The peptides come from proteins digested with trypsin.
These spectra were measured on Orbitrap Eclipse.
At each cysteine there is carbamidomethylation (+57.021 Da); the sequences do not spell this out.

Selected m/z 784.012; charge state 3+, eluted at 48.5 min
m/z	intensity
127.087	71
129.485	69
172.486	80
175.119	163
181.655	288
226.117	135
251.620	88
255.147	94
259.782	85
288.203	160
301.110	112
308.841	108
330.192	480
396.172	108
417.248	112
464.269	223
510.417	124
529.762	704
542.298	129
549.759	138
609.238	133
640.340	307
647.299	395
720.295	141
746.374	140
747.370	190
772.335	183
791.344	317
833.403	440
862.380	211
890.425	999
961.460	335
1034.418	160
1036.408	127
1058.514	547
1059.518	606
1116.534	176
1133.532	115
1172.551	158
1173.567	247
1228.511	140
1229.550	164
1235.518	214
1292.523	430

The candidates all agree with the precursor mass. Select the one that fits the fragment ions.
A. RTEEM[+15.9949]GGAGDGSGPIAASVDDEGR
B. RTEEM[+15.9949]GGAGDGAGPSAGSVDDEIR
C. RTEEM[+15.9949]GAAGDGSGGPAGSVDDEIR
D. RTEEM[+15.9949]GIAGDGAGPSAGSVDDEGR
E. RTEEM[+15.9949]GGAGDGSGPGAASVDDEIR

C: RTEEM[+15.9949]GAAGDGSGGPAGSVDDEIR.

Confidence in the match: near certain
Interpreted peaks: 175.119 is y1 +R; 288.203 is y2 +I; 417.248 is y3 +E; 647.299 is y5 +DD; 746.374 is y6 +V; 833.403 is y7 +S; 890.425 is y8 +G; 961.460 is y9 +A; 1058.514 is y10 +P; 529.762 is y10(2+); 1172.551 is y12 +GG; 720.295 is b6; 791.344 is b7 +A; 396.172 is b7(2+); 862.380 is b8 +A; 1034.418 is b10 +GD; 1235.518 is b13 +GSG; 1292.523 is b14 +G; 549.759 is y11-NH3(2+); 609.238 is b13-H2O(2+); 1059.518 is y10 iso1